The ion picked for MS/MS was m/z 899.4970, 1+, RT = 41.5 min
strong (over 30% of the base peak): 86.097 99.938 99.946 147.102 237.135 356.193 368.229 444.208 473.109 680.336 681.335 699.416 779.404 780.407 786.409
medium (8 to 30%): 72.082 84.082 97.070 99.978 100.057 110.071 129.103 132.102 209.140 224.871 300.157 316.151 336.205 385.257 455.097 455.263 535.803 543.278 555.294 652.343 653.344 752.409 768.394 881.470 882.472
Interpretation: AEVSQPRL
Confidence: confident, 98%
Alternatives: nothing close
Chemical formula: C38H66N12O13; Calculated monoisotopic mass: 898.4872 Da; Intensity explained: 16%; Bonds covered: 4 of 7; Protein's organism: Homo sapiens; Precursor neutral mass: 898.490 Da; Residues whose order the peaks leave open: A1-E2, S4-Q5, P6-R7
Fragment annotation:
72.082,immonium V
86.097,immonium L/I
132.102,y1
300.157,b3
385.257,y3
699.416,y6
882.472,precursor-NH3
Further peaks fit a co-eluting peptide: SDIQVHVT (1+, m/z 898.46): b3 316.151, y3 356.193, b4 444.208, y4 455.263, b5 543.278, b6 680.336, b7 779.404

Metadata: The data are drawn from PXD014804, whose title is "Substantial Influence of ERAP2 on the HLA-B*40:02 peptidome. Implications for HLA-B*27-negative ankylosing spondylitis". Organism of origin: Homo sapiens. Sample details: strain: HMy2.C1R transfected with HLA-B*40:02; material: B lymphoblastoid cells; extract: HLA class I-bound peptides (W6/32 immunoaffinity, acid elution). The analysis was done without digesting the sample with a protease. Spectra were recorded on Q Exactive using HCD fragmentation.